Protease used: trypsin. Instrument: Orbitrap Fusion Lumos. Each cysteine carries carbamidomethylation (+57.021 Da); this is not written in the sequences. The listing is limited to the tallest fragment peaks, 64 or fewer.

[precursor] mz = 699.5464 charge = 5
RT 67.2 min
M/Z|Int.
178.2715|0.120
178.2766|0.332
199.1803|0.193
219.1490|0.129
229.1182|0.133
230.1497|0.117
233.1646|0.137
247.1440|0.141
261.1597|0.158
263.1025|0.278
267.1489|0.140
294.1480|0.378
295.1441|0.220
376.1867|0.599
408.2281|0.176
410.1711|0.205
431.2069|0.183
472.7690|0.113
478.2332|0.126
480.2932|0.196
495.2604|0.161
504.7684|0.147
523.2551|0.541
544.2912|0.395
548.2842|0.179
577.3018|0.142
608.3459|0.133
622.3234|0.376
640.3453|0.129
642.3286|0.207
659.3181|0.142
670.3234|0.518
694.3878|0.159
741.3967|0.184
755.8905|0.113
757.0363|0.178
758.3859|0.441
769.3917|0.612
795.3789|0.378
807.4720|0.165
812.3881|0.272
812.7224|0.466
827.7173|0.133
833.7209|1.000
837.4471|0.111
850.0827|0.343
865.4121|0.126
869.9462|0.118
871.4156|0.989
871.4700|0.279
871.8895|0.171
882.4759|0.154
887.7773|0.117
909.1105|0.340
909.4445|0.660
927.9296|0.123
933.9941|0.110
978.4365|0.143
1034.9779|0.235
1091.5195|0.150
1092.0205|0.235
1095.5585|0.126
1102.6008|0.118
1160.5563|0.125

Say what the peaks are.
y(2)+ 294.1480; y(3)+ 431.2069; y(4)+ 544.2912; y(5)+ 659.3181; y(6)+ 758.3859; y(7)+ 871.4700; y(8)++ 504.7684; y(9)+ 1095.5585; y(9)++ 548.2842; y(11)++ 640.3453; y(19)+++ 757.0363; y(20)+++ 795.3789; y(21)+++ 833.7209; y(22)+++ 871.4156; y(23)+++ 909.1105; b(2)+ 263.1025; b(3)+ 376.1867; b(4)+ 523.2551; b(5)+ 670.3234; b(6)+ 769.3917; b(7)+ 882.4759; y(2)-CH4SO+ 230.1497; y(4)-CH4SO+ 480.2932; y(6)-CH4SO+ 694.3878; y(7)-CH4SO+ 807.4720; y(8)-CH4SO++ 472.7690; y(10)-CH4SO+ 1102.6008; y(11)-CH4SO++ 608.3459; b(17)-NH3++ 1034.9779; a(4)+ 495.2604; a(5)+ 642.3286; a(6)+ 741.3967; FV-CO internal 219.1490; DL internal 229.1182; LF-CO internal 233.1646; FV internal 247.1440; LF internal 261.1597; FF-CO internal 267.1489; FF internal 295.1441; LFF internal 408.2281; y(23)+++ 13C 909.4445

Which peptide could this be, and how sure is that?
FDLFFVILDDCNEKIDTELASHIVDLHM(ox)K
Estimated probability: 0.99

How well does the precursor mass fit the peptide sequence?
Error in ppm: +0.3 (calculated m/z 699.5462).

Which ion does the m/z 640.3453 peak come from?
The signal at m/z 640.3453 is annotated y(11)++: the last 11 residues (LASHIVDLHMK), charge 2+.

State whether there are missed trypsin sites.
1 left uncut: after K14.